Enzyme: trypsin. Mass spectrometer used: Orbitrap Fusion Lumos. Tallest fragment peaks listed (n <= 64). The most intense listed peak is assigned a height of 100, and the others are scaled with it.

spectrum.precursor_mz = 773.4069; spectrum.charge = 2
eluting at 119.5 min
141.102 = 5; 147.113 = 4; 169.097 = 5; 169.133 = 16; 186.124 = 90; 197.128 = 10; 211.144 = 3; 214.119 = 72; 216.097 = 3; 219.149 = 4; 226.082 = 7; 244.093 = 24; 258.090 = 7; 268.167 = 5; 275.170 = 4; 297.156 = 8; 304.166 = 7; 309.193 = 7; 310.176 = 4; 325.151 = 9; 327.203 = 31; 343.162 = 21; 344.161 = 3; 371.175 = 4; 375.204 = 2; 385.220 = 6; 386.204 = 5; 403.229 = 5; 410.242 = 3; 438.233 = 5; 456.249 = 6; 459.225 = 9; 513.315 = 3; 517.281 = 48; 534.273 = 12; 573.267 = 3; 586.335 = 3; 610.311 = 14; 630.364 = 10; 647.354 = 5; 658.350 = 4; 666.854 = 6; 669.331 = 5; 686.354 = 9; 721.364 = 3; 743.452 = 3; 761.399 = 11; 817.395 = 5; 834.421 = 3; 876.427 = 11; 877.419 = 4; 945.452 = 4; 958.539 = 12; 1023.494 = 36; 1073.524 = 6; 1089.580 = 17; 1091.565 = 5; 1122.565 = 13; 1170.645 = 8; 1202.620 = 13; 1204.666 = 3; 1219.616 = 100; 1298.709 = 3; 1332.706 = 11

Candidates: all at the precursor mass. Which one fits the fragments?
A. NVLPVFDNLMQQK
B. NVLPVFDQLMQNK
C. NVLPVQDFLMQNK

A: NVLPVFDNLMQQK. b and y ions that find a matching peak: 15 for A, 11 for B and 9 for C.

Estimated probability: 0.99
Peak annotations: {"y1": 147.113, "internal PV-CO": 169.133, "a2": 186.124, "internal PV": 197.128, "internal LP": 211.144, "b2": 214.119, "y2": 275.170, "b3-H2O": 309.193, "b3-NH3": 310.176, "b3": 327.203, "internal DNL": 343.162, "y3-H2O": 385.220, "y3-NH3": 386.204, "y3": 403.229, "internal PVFD": 459.225, "y4": 534.273, "internal PVFDN": 573.267, "y10^2": 610.311, "y5": 647.354, "y11^2": 666.854, "internal PVFDNL": 686.354, "y6": 761.399, "y7": 876.427, "y8": 1023.494, "y9": 1122.565, "y10": 1219.616, "y11": 1332.706}